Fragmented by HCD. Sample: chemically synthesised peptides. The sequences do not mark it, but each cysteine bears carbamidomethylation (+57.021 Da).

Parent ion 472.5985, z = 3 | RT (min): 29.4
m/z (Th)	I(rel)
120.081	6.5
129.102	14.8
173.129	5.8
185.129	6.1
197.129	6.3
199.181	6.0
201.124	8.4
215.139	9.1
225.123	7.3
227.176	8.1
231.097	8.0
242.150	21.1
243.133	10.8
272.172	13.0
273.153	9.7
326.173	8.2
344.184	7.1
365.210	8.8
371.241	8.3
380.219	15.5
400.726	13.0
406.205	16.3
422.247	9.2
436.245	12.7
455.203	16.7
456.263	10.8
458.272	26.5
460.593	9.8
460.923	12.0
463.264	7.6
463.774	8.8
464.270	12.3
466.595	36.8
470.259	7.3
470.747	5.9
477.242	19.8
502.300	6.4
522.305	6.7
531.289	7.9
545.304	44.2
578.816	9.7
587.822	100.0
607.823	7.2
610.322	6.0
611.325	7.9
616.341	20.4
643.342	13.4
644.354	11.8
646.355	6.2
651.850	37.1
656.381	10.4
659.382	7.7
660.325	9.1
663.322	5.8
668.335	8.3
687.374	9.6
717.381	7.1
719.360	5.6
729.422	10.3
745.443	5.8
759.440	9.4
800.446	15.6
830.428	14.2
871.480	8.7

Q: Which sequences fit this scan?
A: LQMRISAASSVPR (confidence 99%)

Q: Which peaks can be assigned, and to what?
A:
- 587.822: y11++
- 545.304: y5
- 651.850: y12++
- 466.595: precursor-H2O+++
- 458.272: y4
- 242.150: b2
- 616.341: y6
- 800.446: b7
- 643.342: y12-NH3++
- 272.172: y2
- 400.726: b7++
- 436.245: b8++
- 273.153: y5++
- 578.816: y11-H2O++
- 687.374: y7
- 365.210: b6++
- 871.480: b8
- 201.124: internal-IS
- 371.241: y3
- 225.123: b2-NH3
- 522.305: y10++
- 197.129: internal-VP
- 173.129: internal-IS-CO

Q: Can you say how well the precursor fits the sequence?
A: The m/z should be 472.5978 in theory, so the error is +1.6 ppm.